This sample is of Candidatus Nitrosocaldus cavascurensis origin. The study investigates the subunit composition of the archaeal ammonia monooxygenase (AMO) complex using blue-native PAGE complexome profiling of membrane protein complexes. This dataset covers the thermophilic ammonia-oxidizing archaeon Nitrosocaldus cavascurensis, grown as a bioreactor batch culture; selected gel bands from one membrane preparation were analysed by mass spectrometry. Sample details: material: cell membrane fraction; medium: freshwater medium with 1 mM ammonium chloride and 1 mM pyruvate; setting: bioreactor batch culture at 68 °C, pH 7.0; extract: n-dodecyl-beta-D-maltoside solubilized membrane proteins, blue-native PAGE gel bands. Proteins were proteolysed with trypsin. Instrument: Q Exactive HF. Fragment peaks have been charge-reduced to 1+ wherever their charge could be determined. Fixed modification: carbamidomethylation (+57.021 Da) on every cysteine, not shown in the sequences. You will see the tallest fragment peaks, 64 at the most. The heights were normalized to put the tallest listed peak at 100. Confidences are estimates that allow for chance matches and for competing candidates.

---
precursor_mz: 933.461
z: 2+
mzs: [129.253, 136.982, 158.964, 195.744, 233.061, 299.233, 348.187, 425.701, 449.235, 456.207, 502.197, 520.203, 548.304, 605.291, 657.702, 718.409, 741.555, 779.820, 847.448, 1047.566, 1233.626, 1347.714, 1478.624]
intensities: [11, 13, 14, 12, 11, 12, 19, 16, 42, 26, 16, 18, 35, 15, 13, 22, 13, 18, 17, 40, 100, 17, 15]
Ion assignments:
m/z 348.187: y4
m/z 449.235: y5
m/z 456.207: b5-64
m/z 502.197: b5-18
m/z 520.203: b5
m/z 548.304: y6
m/z 718.409: y8
m/z 847.448: y9
m/z 1047.566: y11
m/z 1233.626: y13
What it could be:
- LGDSM[+15.9949]IGESLEGIVTGSGK - good, 90%
Protein: Late embryogenesis abundant protein LEA-2 subgroup domain-containing protein (NCAV_0062, A0A2K5ANQ2); Precursor neutral mass: 1864.907 Da; Order taken from the database: L1-M5, G7-E8, S9-L10, G12-I13, G16-K19